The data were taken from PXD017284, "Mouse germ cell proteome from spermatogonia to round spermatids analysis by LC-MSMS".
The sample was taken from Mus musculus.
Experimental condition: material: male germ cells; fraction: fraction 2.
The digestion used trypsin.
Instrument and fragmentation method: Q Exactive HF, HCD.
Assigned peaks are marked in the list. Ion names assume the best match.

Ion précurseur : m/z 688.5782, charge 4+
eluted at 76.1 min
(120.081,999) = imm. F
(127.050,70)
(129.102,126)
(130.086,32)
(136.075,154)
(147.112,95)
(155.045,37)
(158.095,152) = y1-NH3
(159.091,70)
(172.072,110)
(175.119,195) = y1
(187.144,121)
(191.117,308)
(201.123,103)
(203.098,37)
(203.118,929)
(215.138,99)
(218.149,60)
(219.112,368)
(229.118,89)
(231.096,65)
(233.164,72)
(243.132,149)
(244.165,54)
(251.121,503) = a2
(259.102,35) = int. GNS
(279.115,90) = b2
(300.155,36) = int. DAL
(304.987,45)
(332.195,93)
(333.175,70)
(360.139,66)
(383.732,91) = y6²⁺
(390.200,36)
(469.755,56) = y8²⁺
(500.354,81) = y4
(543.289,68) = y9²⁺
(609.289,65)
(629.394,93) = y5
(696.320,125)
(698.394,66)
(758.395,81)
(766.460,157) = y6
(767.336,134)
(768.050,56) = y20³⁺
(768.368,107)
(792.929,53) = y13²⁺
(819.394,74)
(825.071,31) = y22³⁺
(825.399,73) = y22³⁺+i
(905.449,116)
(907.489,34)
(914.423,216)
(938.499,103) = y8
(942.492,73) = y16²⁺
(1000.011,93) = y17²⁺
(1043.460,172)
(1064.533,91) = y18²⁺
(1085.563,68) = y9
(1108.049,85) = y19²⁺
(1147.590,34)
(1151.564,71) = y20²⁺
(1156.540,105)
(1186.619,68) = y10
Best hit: FMGNSSEDALDRELTFGDHELVIR, 99%
Modified residues: none | Mass error: -4.8 ppm | Explained intensity: 42% | Backbone bonds with an ion: 14 of 23 | Source protein: Sodium/hydrogen exchanger 6 (Slc9a6, A1L3P4) | Protein positions: 653-676 | Protein's organism: Mus musculus | Neutral mass: 2750.284 Da